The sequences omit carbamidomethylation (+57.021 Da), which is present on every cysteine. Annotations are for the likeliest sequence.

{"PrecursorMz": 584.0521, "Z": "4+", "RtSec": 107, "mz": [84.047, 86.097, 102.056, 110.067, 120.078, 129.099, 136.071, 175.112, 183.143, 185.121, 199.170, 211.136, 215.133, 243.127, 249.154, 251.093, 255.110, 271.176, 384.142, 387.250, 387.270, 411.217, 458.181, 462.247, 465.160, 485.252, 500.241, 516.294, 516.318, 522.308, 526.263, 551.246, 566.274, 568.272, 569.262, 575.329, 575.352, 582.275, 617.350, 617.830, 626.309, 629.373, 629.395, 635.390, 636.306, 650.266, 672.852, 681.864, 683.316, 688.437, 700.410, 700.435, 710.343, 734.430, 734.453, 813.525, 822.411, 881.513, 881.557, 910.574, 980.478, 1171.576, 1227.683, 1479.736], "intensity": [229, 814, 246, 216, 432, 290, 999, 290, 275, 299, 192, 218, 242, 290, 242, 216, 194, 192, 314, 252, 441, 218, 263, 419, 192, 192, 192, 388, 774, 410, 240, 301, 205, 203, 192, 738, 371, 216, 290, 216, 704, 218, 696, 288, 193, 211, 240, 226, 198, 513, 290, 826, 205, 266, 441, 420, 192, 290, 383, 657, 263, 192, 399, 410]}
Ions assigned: imm E-H2O 84.05 | imm L/I 86.10 | imm E 102.06 | imm F 120.08 | a3 271.18 | y3 387.27 | internal FDDS 465.16 | y4 516.32 | b6-H2O 568.27 | b6-NH3 569.26 | y5 629.40 | internal PIYFD 636.31 | b7 683.32 | y6 700.44 | y7 813.53 | y8 910.57 | y17-H2O 2+ 980.48 | y11 1227.68
Best candidate: ALNGTEPIYFDDSPLALEVIR
How sure: good
PTMs: none; Precursor mass error: -6.8 ppm; Intensity explained: 34%; Observed mass: 2332.179 Da

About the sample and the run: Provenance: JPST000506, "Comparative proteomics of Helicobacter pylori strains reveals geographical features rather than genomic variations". Recorded for this sample: organism: Helicobacter pylori. Peptides were produced with trypsin as the protease.